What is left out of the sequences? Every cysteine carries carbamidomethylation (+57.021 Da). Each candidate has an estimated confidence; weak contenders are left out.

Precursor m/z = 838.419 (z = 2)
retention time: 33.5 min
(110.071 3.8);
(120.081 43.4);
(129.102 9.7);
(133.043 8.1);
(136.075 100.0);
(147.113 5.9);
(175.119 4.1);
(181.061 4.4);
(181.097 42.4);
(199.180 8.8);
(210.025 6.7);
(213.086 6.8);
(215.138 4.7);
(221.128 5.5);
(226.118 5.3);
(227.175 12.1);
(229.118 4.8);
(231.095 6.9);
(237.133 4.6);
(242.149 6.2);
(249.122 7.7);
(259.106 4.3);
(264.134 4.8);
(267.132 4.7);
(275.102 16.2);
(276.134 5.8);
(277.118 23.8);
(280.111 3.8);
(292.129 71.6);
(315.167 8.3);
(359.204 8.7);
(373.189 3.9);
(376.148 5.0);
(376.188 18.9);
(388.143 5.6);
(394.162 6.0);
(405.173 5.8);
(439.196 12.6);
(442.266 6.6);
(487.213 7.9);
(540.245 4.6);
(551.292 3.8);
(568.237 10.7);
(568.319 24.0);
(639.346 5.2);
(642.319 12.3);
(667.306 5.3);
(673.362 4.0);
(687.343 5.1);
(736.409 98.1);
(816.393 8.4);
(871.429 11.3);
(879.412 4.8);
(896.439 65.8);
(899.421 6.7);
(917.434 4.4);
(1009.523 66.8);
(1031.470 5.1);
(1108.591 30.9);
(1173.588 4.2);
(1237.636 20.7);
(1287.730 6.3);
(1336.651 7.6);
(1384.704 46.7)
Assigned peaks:
y4 315.167
y6 +PR 568.319
y8 +PA 736.409
y9 +C 896.439
y10 +L 1009.523
y11 +V 1108.591
y12 +E 1237.636
y13 +F 1384.704
b2 +YQ 292.129
b3 +F 439.196
b4 +E 568.237
b5 +V 667.306
y6-NH3 551.292
y9-NH3 879.412
b2-NH3 275.102
a2 264.134
a4 540.245
internal PGA 226.118
internal EV 229.118
internal FE-CO 249.122
internal FE-H2O 259.106
internal QF 276.134
internal FE 277.118
internal VLC 373.189
internal FEV 376.188
F immonium 120.081
C(cam) immonium 133.043
Y immonium 136.075
Peptide call: YQFEVLCPAPRPGAA
Est. probability: 99%
Modified residues: only the fixed ones
Formula: C76H114N20O21S
Calculated monoisotopic mass: 1674.8188 Da
Share of listed intensity explained: 73%
Bond coverage: 8 of 14
Source protein: C-type lectin domain family 14 member A (CLEC14A, Q86T13)
Position in protein: 173-187
Protein's organism: Homo sapiens
Measured neutral mass: 1674.823 Da

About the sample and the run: Sample source (organism): Homo sapiens. Sample details: material: urine; clinical group: healthy; extract: protein fraction (ultrafiltration retentate, digested); fraction: fraction 3-5; method: LC-MS/MS, Q Exactive. Which fragmentation method? HCD.